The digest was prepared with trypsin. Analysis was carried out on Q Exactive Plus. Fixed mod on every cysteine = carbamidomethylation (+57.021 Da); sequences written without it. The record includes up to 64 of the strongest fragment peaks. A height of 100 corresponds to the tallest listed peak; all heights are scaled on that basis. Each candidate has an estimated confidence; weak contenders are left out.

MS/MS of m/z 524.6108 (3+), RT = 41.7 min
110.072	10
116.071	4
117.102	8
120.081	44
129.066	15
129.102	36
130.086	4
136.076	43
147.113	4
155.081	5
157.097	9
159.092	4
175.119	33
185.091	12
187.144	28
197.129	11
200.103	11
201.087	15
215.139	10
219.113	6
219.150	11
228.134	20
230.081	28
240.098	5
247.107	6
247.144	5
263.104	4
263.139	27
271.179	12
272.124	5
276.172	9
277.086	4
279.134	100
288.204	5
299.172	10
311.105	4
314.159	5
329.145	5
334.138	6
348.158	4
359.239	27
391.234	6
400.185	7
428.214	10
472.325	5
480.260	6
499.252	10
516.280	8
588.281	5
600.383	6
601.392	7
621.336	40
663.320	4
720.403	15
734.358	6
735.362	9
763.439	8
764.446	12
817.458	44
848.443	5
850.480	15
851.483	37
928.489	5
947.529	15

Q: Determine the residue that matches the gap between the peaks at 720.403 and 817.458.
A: Difference 97.055, in line with proline (P) (residue mass 97.053).

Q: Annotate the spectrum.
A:
- y1, 175.119
- y2, 288.204
- y3, 359.239
- y5, 621.336
- y6, 720.403
- y7, 817.458
- b2, 228.134
- b3, 299.172
- b4, 428.214
- b5, 499.252
- y8-NH3, 928.489
- a3, 271.179
- AEA internal, 272.124
- QAE internal, 329.145
- FDA internal, 334.138
- QAEA internal, 400.185
- immonium F, 120.081

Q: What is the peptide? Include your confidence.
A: VQAEAQQPVFDALR
Conf.: 0.99
Probable co-eluting peptide: VPSYQALLR (2+), giving b2 197.129, y4 472.325, y5 600.383, y7 850.480, y8 947.529